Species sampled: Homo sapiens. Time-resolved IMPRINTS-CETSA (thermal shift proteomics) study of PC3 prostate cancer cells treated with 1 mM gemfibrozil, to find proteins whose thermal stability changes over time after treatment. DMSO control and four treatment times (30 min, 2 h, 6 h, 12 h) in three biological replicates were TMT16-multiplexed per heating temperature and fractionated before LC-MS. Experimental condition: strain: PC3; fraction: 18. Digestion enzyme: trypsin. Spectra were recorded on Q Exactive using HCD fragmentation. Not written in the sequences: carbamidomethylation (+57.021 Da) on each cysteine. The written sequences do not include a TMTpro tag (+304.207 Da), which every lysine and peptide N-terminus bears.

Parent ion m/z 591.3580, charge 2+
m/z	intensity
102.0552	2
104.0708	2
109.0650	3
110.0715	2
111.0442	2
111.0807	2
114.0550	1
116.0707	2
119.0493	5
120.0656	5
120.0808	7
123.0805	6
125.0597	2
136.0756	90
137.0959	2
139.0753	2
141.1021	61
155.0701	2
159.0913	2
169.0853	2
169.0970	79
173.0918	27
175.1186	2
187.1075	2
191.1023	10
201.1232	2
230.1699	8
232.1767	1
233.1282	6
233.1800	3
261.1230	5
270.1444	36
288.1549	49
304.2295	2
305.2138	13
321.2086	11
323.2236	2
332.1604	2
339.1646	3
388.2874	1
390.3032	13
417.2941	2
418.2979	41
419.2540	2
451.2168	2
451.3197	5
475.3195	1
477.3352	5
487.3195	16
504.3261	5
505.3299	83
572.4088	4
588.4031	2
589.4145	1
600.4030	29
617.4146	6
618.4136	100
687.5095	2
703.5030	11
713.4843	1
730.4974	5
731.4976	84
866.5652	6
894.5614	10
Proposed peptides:
1. LSILYPAT - very high
Formula: C50[13C]7H93N9[15N]2O15
Error: -1.2 ppm
Intensity explained: 87%
From protein: Peroxiredoxin-6 (PRDX6, P30041)
Residues: 145-152
Taxon: Homo sapiens
Neutral mass: 1180.701 Da
Peak annotations: 120.0656 (y1 +T); 191.1023 (y2 +A); 288.1549 (y3 +P); 451.2168 (y4 +Y); 418.2979 (b1 +L); 505.3299 (b2 +S); 618.4136 (b3 +I); 731.4976 (b4 +L); 894.5614 (b5 +Y); 102.0552 (y1-H2O); 173.0918 (y2-H2O); 270.1444 (y3-H2O); 487.3195 (b2-H2O); 600.4030 (b3-H2O); 713.4843 (b4-H2O); 390.3032 (a1); 477.3352 (a2); 703.5030 (a4); 866.5652 (a5); 141.1021 (PA-CO internal); 169.0970 (PA internal); 201.1232 (SI internal); 233.1282 (YP-CO internal); 261.1230 (YP internal); 332.1604 (YPA internal); 136.0756 (immonium Y); 305.2138 (whole tag)